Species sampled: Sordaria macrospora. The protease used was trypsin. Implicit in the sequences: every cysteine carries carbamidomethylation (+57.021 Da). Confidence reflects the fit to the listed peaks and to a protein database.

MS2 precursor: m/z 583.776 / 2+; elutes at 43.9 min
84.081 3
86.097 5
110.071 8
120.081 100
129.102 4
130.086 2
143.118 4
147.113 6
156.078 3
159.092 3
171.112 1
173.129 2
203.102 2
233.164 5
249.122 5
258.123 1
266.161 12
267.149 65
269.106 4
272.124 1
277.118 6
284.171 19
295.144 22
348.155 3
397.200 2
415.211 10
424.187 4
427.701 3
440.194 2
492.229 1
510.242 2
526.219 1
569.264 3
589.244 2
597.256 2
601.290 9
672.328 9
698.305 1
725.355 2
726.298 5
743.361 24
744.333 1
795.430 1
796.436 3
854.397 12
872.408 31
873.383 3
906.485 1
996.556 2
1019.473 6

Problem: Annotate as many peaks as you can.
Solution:
ion	m/z
y1+ +K	147.113
y2+ +H	284.171
y3+ +M	415.211
y4+ +W	601.290
y5+ +A	672.328
y6+ +A	743.361
y7+ +E	872.408
y8+ +F	1019.473
y8++	510.242
b2+ +FF	295.144
b3+ +E	424.187
y1-H2O+	129.102
y1-NH3+	130.086
y2-H2O+	266.161
y3-H2O+	397.200
y7-H2O+	854.397
y7-H2O++	427.701
a2+	267.149
int. FE-CO	249.122
int. AW	258.123
int. MH	269.106
int. EAA	272.124
int. FE	277.118
int. FEA	348.155
int. AWMH	526.219
imm(K-NH3)	84.081
imm(H)	110.071
imm(F)	120.081
imm(W)	159.092

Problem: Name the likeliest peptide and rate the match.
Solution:
- FFEAAWMHK (0.99)

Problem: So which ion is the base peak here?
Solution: The peak at m/z 120.081 is imm(F): the immonium ion of phenylalanine.

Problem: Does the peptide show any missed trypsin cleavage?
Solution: No.